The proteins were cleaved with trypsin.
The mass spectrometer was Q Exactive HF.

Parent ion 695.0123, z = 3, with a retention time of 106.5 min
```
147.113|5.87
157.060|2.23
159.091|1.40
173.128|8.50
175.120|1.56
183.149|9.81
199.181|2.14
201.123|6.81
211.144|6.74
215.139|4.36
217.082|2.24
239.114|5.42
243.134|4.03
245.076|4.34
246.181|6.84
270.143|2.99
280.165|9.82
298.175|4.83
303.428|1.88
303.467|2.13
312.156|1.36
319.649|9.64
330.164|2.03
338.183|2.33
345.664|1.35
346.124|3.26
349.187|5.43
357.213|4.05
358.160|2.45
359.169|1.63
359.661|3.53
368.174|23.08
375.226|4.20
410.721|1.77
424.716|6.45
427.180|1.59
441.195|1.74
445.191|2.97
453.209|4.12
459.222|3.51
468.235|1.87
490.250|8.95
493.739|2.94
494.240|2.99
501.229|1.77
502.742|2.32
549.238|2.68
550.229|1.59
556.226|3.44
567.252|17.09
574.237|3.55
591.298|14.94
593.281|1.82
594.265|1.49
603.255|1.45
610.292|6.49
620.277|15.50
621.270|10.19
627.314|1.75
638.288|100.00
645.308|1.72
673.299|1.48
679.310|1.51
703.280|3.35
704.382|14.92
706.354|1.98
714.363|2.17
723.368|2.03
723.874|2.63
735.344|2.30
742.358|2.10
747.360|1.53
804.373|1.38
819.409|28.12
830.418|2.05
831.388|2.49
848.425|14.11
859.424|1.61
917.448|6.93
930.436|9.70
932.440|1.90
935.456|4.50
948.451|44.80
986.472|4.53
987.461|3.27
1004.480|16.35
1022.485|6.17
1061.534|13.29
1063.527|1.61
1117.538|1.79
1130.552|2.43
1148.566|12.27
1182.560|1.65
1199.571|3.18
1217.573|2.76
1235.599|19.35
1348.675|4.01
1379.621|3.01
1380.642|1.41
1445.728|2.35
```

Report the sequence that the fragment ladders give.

The precursor, m/z 695.0123 with charge state 3+, has neutral mass 2082.015 Da.

Start at 19.018 (water plus a proton) and follow the y series from the C-terminus:
y1 147.113: +128.095 = K
y2 246.181: +99.068 = V
y3 375.226: +129.045 = E
y4 490.250: +115.024 = D
y5 591.298: +101.048 = T
y6 704.382: +113.084 = L/I
y7 819.409: +115.027 = D
y8 948.451: +129.042 = E
y9 1061.534: +113.083 = L/I
y10 1148.566: +87.032 = S
y11 1235.599: +87.033 = S
y12 1348.675: +113.076 = L/I
y13 1445.728: +97.053 = P
Last y -> MH+ (whole peptide): 637.29 = a gap, not read here

Beginning at a proton (1.007), read the b ions from the N-terminus:
b2 239.114: +238.107 = tentatively H + T, order unknown
b3 338.183: +99.069 = V
b4 453.209: +115.026 = D
b5 567.252: +114.043 = N
b6 638.288: +71.036 = A
b7 735.344: +97.056 = P
b8 848.425: +113.081 = L/I
b9 935.456: +87.031 = S
b10 1022.485: +87.029 = S

What the steps support is <gap 238.107>VDNAPLSSLEDLTDEVK; they leave the rest open. L is written for L/I.

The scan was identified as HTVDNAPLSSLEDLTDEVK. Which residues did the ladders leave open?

238.107: HT, 238.107 by calculation
Whole peptide: calculated 2082.012 Da, measured 2082.015.

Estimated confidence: 0.99
Annotation: 638.288 [b6], 948.451 [y8], 819.409 [y7], 368.174 [b7 2+], 1235.599 [y11], 567.252 [b5], 1004.480 [b10-H2O], 620.277 [b6-H2O], 591.298 [y5], 704.382 [y6], 848.425 [b8], 1061.534 [y9], 1148.566 [y10], 280.165 [internal PLS-H2O], 183.149 [internal PL-CO], 930.436 [y8-H2O], 319.649 [b6 2+], 490.250 [y4], 173.128 [internal TV-CO], 917.448 [b9-H2O], 246.181 [y2], 201.123 [internal TV], 211.144 [internal PL], 610.292 [a6], 424.716 [b8 2+], 1022.485 [b10], 147.113 [y1], 239.114 [b2], 298.175 [internal PLS], 935.456 [b9], 215.139 [internal LT], 245.076 [internal ED], 375.226 [y3], 453.209 [b4], 357.213 [y3-H2O], 243.134 [internal LE], 1348.675 [y12], 359.661 [b7-NH3 2+], 459.222 [b9-H2O 2+], 346.124 [internal TDE], 445.191 [internal SLED], 549.238 [b5-H2O], 723.874 [y13 2+ isotope], 358.160 [internal LED], 1130.552 [y10-H2O], 1445.728 [y13], 338.183 [b3], 502.742 [b10-H2O 2+], 735.344 [b7], 217.082 [internal TD], 714.363 [y13-H2O 2+], 830.418 [b8-H2O], 723.368 [y13 2+], 330.164 [internal SLE], 468.235 [b9 2+], 359.169 [b7-H2O 2+], 550.229 [b5-NH3], 312.156 [internal SLE-H2O]